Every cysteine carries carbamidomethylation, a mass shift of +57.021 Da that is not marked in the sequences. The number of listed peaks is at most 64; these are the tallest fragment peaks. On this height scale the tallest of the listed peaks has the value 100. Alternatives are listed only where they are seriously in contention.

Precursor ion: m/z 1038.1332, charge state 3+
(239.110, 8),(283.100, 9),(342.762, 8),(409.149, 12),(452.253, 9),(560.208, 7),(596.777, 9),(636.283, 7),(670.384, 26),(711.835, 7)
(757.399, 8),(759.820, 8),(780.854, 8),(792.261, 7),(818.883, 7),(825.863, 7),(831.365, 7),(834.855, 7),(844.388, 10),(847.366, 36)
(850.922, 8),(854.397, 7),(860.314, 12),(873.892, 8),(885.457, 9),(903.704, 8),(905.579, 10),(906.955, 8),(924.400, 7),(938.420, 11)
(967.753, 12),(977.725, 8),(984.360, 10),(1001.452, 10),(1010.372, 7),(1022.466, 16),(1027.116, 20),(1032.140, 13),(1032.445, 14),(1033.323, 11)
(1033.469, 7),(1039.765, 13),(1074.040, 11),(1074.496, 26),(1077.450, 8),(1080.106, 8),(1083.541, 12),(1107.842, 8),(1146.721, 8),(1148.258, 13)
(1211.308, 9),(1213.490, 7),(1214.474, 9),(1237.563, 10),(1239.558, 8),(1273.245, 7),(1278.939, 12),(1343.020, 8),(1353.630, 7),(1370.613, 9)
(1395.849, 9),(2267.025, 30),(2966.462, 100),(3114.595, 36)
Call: IPSVSSVSQDGCIDNGQMYNINDQWER, toss-up, 60% / anything else, toss-up, 40%
Neutral mass: 3111.378 Da
Fragment assignments: y6 (847.366) | y8 (1074.496) | y9 (1237.563) | b7 (670.384) | b8 (757.399) | b9 (885.457) | y13-NH3++ (825.863) | y20-NH3++ (1213.490) | precursor-H2O+++ (1032.140) | precursor-NH3+++ (1032.445)

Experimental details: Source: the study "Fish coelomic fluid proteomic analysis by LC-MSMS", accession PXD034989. The peptides result from digestion with trypsin. The instrument used was timsTOF Pro.